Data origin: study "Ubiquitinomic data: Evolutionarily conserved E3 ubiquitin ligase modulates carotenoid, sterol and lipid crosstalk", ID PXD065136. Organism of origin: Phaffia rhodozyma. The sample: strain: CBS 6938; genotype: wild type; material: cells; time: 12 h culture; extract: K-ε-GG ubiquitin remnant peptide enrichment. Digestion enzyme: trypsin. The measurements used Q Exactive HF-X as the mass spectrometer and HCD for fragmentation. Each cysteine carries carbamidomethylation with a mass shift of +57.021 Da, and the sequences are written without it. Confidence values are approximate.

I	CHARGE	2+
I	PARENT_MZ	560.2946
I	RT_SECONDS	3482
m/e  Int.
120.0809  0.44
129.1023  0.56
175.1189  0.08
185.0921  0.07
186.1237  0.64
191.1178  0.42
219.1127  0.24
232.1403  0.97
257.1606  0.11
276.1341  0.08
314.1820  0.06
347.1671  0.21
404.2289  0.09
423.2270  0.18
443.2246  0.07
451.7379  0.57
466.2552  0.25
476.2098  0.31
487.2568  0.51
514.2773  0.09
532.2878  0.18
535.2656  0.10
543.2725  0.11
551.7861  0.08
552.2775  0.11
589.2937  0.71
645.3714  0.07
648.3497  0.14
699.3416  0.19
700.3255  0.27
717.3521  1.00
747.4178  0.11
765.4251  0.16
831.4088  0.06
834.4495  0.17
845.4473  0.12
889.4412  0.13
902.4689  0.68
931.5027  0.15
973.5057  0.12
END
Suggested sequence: STPSVLCLSR (prob. 90%)
Modifications: only the fixed ones | Theoretical neutral mass: 1118.5754 Da | Share of listed intensity explained: 10% | Taxon: Phaffia rhodozyma | Observed mass: 1118.575 Da | Residues whose order the peaks leave open: S1-T2, C7-S9
Ions assigned: 175.1189 (y1+), 466.2552 (y8++), 535.2656 (y4+), 551.7861 (p-NH3++), 648.3497 (y5+), 747.4178 (y6+), 834.4495 (y7+), 931.5027 (y8+)